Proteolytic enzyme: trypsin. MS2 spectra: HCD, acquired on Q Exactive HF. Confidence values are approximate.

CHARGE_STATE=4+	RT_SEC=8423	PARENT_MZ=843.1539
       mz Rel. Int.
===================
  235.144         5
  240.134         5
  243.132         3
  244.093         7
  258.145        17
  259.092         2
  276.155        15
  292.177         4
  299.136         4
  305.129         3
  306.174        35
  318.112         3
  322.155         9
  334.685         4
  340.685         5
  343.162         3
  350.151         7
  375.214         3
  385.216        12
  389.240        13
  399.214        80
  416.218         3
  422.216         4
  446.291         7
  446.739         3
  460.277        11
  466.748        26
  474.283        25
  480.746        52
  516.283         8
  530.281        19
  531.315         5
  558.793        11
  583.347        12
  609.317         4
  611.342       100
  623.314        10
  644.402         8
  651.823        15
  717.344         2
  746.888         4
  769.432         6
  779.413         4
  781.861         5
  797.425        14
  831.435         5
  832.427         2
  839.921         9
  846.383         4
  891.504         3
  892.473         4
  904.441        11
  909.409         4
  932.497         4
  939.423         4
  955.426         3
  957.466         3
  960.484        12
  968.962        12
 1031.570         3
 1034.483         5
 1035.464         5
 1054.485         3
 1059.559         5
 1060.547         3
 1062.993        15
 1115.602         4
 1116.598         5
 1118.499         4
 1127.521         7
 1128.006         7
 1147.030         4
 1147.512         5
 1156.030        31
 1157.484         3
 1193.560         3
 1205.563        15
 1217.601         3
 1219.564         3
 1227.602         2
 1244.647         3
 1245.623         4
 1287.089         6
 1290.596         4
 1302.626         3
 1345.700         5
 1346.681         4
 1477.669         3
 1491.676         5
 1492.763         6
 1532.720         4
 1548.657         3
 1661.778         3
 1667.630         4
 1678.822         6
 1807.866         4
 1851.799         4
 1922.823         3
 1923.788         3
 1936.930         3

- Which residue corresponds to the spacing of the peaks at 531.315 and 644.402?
  Here the gap is 113.087, a match for leucine or isoleucine (L/I) with its residue mass of 113.084.

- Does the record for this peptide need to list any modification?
  Modifications to report: none.

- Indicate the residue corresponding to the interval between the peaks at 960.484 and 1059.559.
  Here the gap is 99.075, a match for valine (V) with its residue mass of 99.068.

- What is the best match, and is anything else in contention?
  RAFVHWYVGEGMEEGEFTEAREDLAALEK
Confidence: almost certain

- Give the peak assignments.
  {"611.342": "b(5)", "399.214": "b(6)++", "480.746": "b(7)++", "306.174": "b(5)++", "1156.030": "y(21)++", "474.283": "b(4)", "530.281": "b(8)++", "258.145": "y(2)-H2O", "1205.563": "y(22)++", "276.155": "y(2)", "651.823": "b(11)++", "1062.993": "y(19)++", "797.425": "b(6)", "389.240": "y(3)", "960.484": "b(7)", "583.347": "a(5)", "968.962": "y(17)++", "904.441": "y(16)++", "558.793": "b(9)++", "460.277": "y(4)", "623.314": "b(10)++", "839.921": "y(15)++", "322.155": "internal WY-CO", "644.402": "y(6)", "446.291": "a(4)", "1127.521": "y(20)++", "350.151": "internal WY", "1128.006": "b(19)++", "244.093": "internal GEG", "1678.822": "y(15)", "1287.089": "y(23)++", "1492.763": "y(13)", "769.432": "a(6)", "531.315": "y(5)", "1059.559": "b(8)", "1034.483": "y(18)++", "1116.598": "y(10) M+1", "781.861": "b(13)++", "1345.700": "y(12)", "1147.512": "y(21)-NH3++", "1118.499": "y(20)-H2O++", "746.888": "y(13)++", "1115.602": "y(10)", "1245.623": "b(10)", "779.413": "b(6)-H2O", "1147.030": "y(21)-H2O++", "846.383": "b(14)++", "939.423": "b(16)++", "932.497": "a(7)", "909.409": "b(23)+++", "1807.866": "y(16)", "1302.626": "b(11)", "1244.647": "y(11)", "1054.485": "b(18)-H2O++", "375.214": "b(3)", "318.112": "internal EGM", "1936.930": "y(17)", "343.162": "internal VGEG", "243.132": "internal LE", "1227.602": "b(10)-H2O", "259.092": "internal EE", "717.344": "b(12)++"}

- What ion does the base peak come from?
  mz=611.342; ion=b(5); description=the first 5 residues (RAFVH), charge 1+

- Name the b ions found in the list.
  b3, b4, b5, b6, b7, b8, b9, b10, b11, b12, b13, b14, b16, b19 and b23.

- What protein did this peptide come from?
  Tubulin alpha-2 chain (tba-2, P34690, Caenorhabditis elegans), residues 400 to 428 (shared; other genes: 3).